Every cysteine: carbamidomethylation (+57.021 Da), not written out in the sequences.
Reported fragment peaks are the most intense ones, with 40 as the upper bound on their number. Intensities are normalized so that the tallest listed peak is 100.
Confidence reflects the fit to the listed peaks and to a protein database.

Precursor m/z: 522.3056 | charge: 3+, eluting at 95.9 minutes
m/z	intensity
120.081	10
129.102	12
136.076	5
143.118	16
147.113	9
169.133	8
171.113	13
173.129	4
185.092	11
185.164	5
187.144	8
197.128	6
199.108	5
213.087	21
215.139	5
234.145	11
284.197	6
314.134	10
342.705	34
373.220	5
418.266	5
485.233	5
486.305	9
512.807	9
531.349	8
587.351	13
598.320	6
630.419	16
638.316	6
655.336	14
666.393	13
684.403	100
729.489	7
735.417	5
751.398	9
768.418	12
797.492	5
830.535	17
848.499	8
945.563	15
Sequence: GLLEQNLLPTITPR
How sure: confident, 99%
Formula: C70H121N19O21 | Monoisotopic mass: 1563.8984 Da | Explained intensity: 60% | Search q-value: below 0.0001 | Residues whose order the peaks leave open: G1-L2, E4-Q5, T12-R14
Peak annotations: {"a2": 143.118, "b2": 171.113, "int TI-CO": 187.144, "int TI-H2O": 197.128, "int PT": 199.108, "int TI": 215.139, "b3": 284.197, "y6^2": 342.705, "y3": 373.220, "int LEQN": 485.233, "y4": 486.305, "y9^2": 512.807, "y5": 587.351, "b6-NH3": 638.316, "b6": 655.336, "y6-H2O": 666.393, "y6": 684.403, "b7-NH3": 751.398, "b7": 768.418, "y7": 797.492}

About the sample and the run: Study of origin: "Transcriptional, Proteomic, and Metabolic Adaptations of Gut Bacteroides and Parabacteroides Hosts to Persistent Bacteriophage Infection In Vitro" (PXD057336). The sample was digested using trypsin. Instrument: Orbitrap Exploris 480; fragmentation: HCD.